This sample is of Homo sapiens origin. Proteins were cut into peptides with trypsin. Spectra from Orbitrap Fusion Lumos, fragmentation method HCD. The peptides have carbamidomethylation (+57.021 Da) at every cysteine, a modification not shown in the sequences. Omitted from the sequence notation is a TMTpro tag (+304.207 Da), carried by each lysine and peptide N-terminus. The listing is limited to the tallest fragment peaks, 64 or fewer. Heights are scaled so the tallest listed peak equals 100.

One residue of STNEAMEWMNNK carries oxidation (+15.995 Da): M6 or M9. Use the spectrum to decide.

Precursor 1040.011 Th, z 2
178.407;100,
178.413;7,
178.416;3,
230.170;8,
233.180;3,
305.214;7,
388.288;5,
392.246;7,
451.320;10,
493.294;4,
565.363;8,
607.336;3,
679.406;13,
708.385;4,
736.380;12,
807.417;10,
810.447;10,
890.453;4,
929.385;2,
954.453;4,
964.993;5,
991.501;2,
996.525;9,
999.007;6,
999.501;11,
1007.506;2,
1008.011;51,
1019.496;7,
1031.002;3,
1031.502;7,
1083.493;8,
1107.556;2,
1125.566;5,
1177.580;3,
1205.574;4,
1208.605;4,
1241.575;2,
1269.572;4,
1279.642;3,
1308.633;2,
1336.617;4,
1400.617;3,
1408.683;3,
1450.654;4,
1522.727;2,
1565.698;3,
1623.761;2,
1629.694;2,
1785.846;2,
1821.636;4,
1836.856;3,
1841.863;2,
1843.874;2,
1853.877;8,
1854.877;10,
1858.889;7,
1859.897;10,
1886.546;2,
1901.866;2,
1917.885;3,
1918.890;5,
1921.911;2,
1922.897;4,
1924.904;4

M6 fits y4+ at 810.447, y5+ at 996.525 and b7+ at 1083.493; the alternative, M9, fails to. The modification lies on M6, hence STNEAM[Oxidation]EWMNNK.

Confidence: secure, 99%
Assigned peaks: 305.214 [whole tag], 392.246 [b1+], 451.320 [y1+], 493.294 [b2+], 565.363 [y2+], 607.336 [b3+], 679.406 [y3+], 708.385 [a4+], 736.380 [b4+], 807.417 [b5+], 810.447 [y4+], 890.453 [b6-CH4SO+], 954.453 [b6+], 996.525 [y5+], 1008.011 [parent-CH4SO++], 1019.496 [b7-CH4SO+], 1031.002 [parent-H2O++], 1031.502 [parent-NH3++], 1083.493 [b7+], 1107.556 [y6-H2O+], 1125.566 [y6+], 1205.574 [b8-CH4SO+], 1208.605 [y7-CH4SO+], 1241.575 [a8+], 1269.572 [b8+], 1279.642 [y8-CH4SO+], 1336.617 [b9-CH4SO+], 1400.617 [b9+], 1408.683 [y9-CH4SO+], 1450.654 [b10-CH4SO+], 1522.727 [y10-CH4SO+]